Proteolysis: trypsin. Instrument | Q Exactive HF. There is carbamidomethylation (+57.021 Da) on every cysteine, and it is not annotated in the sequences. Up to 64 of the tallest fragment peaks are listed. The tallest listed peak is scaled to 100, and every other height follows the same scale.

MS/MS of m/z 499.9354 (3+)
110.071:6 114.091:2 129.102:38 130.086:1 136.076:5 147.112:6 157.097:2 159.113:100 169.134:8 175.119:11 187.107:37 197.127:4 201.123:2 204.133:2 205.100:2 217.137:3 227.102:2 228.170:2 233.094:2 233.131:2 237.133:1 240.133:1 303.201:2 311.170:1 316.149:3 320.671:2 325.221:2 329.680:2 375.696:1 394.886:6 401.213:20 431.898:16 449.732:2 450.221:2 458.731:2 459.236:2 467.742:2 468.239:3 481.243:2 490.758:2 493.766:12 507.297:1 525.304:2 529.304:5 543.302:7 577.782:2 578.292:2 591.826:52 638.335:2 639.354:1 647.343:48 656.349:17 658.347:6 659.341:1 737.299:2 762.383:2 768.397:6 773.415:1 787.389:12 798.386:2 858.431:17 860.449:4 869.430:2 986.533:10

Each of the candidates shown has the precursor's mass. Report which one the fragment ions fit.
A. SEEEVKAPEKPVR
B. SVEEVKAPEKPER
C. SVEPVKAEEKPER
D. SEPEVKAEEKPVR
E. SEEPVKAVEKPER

Answer: C, SVEPVKAEEKPER. Matches (b and y ions) = 1 for A, 9 for B, 14 for C, 1 for D and 5 for E.

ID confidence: confident
Interpreted peaks: 159.113 a2, 591.826 y10++, 647.343 y11-H2O++, 187.107 b2, 401.213 y3, 656.349 y11++, 858.431 y7, 787.389 y6, 493.766 y8++, 175.119 y1, 986.533 y8, 169.134 PV-CO internal, 543.302 y9++, 658.347 y5, 394.886 y10+++, 529.304 y4, 197.127 PV internal, 316.149 b3, 228.170 VK internal, 320.671 y5-H2O++, 227.102 EP internal, 325.221 PVK internal, 525.304 PVKAE internal, 329.680 y5++